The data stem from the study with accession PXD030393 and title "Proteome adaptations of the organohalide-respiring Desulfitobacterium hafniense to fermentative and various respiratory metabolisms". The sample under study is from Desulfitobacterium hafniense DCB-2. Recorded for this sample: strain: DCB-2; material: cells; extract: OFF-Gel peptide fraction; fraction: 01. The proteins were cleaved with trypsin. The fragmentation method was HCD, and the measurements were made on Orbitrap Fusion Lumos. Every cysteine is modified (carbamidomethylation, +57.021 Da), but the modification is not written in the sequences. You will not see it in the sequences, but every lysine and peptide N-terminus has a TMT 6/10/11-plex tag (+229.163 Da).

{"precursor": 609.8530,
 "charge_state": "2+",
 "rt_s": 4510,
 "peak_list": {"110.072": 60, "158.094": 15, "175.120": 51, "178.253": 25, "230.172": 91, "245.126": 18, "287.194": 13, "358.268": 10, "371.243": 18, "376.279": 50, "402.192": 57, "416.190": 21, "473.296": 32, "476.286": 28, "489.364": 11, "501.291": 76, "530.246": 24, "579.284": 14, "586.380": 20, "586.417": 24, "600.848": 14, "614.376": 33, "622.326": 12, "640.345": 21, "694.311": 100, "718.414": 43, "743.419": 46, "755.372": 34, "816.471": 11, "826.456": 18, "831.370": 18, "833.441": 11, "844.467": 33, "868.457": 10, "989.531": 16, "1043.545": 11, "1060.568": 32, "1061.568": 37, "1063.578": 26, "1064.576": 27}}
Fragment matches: 158.094 [y1-NH3] | 175.120 [y1] | 230.172 [cleaved tag] | 245.126 [y2-NH3] | 287.194 [b1] | 358.268 [a2] | 473.296 [a3] | 476.286 [y4] | 501.291 [b3] | 586.380 [a4] | 600.848 [p-H2O++] | 614.376 [b4] | 718.414 [y6] | 743.419 [b5] | 816.471 [a6] | 826.456 [b6-H2O] | 833.441 [y7] | 844.467 [b6]
Putative peptide: GVDIETISR
Chance of being right: 0.99
Next best: nothing close
Precursor mass error: +7.9 ppm
Bond coverage: 7 of 8
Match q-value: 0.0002
Source protein: 4,4'-diaponeurosporenoate glycosyltransferase (Dhaf_3860, B8FS88)
Species: Desulfitobacterium hafniense
Precursor neutral mass: 1217.691 Da
Residues the ladder does not order: I7-S8